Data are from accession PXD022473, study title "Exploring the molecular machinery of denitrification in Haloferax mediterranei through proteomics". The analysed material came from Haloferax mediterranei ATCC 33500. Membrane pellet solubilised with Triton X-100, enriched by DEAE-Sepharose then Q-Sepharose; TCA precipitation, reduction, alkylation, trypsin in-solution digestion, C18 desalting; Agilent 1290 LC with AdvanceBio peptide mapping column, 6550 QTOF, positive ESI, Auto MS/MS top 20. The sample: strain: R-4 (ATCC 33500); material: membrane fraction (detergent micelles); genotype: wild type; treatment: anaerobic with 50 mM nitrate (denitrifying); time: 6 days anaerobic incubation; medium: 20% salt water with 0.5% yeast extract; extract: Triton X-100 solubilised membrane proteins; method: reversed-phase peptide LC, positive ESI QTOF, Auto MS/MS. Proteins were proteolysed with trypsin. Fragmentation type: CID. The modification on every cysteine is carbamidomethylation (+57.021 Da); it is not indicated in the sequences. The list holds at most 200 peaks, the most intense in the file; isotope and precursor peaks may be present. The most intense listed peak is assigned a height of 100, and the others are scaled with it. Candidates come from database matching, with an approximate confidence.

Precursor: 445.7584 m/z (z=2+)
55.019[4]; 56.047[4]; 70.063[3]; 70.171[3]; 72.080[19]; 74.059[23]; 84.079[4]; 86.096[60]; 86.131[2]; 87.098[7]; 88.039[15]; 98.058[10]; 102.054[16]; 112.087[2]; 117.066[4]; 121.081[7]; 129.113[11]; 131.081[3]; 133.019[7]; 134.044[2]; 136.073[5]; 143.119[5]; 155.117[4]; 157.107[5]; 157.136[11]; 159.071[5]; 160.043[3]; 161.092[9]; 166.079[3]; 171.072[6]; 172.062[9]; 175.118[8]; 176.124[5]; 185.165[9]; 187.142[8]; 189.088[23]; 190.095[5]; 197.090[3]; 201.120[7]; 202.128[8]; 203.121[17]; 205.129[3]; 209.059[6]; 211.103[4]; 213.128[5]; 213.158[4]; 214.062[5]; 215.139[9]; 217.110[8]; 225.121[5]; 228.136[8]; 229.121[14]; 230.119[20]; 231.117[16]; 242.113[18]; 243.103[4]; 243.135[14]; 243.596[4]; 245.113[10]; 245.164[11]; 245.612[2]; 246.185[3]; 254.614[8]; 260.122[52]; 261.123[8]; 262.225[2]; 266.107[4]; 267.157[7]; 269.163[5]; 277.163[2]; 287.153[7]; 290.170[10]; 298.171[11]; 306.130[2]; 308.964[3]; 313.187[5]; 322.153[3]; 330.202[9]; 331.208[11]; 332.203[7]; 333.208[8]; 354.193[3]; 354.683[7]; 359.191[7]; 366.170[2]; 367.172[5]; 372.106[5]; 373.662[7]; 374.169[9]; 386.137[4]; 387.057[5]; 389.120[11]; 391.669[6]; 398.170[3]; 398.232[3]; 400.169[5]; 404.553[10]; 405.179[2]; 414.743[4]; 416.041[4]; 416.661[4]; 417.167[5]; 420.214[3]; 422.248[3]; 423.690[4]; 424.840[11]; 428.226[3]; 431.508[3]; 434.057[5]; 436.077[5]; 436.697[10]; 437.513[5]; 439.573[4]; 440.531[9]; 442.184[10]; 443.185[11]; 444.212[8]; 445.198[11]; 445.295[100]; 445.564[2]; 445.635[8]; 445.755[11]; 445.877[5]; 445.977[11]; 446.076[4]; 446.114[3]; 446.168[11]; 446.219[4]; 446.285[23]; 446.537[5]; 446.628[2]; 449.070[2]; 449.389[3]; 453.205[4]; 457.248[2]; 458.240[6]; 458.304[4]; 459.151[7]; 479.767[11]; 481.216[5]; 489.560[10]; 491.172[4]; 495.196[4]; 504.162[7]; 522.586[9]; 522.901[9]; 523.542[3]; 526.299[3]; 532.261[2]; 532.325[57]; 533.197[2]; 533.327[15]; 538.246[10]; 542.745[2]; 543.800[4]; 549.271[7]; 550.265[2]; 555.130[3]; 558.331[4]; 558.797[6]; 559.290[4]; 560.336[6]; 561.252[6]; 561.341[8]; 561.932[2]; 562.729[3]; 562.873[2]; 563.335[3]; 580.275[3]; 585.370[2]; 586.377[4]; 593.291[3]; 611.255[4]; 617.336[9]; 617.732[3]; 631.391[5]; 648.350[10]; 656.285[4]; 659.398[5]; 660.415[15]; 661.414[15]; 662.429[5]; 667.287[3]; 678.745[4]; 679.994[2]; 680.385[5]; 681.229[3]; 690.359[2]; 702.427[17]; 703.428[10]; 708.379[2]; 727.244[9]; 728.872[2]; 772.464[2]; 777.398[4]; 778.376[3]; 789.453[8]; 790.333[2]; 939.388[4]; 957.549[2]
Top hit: TSAVPLFR [0.98]
PTMs: none
Elemental formula: C41H67N11O11
Calculated mass: 889.5022 Da
Mass error: +0.1 ppm
Bonds covered: 5 of 7
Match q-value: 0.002
Protein match: Alanine--glyoxylate aminotransferase family protein (agxT, I3R8X2)
Protein positions: 245-252
Measured neutral mass: 889.502 Da
Cleavage: one end was not made by the enzyme
Order taken from the database: P5-F7
Explained peaks:
- 175.12: y1
- 532.33: y4
- 631.39: y5
- 702.43: y6
- 789.45: y7
- 189.09: b2
- 260.12: b3
- 359.19: b4
- 157.11: y1-H2O
- 242.11: b3-H2O
- 74.06: a1
- 161.09: a2
- 445.76: precursor 2+
- 70.06: imm P
- 72.08: imm V
- 86.10: imm L/I
- 112.09: imm R-NH3
- 129.11: imm R
- 87.10: imm L/I isotope
- 261.12: b3 isotope
- 533.33: y4 isotope
- 703.43: y6 isotope